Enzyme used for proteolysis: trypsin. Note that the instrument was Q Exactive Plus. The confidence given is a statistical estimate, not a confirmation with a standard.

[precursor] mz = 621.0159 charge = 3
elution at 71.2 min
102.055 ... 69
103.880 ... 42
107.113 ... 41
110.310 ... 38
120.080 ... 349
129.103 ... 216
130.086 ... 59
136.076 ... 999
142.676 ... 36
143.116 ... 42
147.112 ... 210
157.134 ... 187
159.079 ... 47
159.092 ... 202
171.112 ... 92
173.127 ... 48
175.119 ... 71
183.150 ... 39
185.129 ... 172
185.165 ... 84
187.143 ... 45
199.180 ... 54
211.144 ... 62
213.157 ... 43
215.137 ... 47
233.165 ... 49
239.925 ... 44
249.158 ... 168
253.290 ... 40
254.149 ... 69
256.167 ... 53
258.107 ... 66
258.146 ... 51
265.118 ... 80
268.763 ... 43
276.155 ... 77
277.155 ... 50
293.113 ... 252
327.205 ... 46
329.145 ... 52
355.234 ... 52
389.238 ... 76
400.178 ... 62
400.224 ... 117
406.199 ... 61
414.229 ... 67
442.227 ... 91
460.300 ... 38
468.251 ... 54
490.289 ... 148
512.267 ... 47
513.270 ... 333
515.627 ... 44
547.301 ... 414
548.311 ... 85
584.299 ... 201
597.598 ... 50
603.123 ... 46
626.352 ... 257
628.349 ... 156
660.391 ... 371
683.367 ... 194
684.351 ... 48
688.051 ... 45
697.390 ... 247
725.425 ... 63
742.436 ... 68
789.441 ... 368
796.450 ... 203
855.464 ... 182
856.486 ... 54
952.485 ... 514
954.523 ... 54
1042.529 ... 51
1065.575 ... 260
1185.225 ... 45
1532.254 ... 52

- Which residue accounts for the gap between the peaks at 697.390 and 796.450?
  Spacing 99.060 -> valine (V), residue mass 99.068.

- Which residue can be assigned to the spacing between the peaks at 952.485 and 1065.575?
  Delta = 113.090; match: leucine or isoleucine (L/I) (residue mass 113.084).

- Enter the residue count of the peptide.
  18 residues.

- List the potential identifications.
  IAAGEALAVIYELGTLEK [0.99]

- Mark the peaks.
  immonium E at 102.06; y(1)-H2O at 129.10; y(1)-NH3 at 130.09; immonium Y at 136.08; int. AV-CO at 143.12; y(1) at 147.11; a(2) at 157.13; int. AV at 171.11; b(2) at 185.13; int. VI-CO at 185.17; int. TL-CO at 187.14; int. VI at 213.16; int. TL at 215.14; int. IY-CO at 249.16; b(3) at 256.17; int. AGE at 258.11; y(2)-H2O at 258.15; int. YE-CO at 265.12; y(2) at 276.16; int. IY at 277.16; int. YE at 293.11; int. AAGE at 329.15; int. ALAV at 355.23; y(3) at 389.24; int. IYE at 406.20; b(5) at 442.23; y(4) at 490.29; b(6) at 513.27; y(5) at 547.30; b(7) at 626.35; y(6) at 660.39; b(8) at 697.39; y(7) at 789.44; b(9) at 796.45; y(8) at 952.49; y(9) at 1065.58

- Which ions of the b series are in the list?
  b2, b3, b5, b6, b7, b8 and b9.

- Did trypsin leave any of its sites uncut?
  Zero.

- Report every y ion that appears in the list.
  y1, y2, y3, y4, y5, y6, y7, y8 and y9.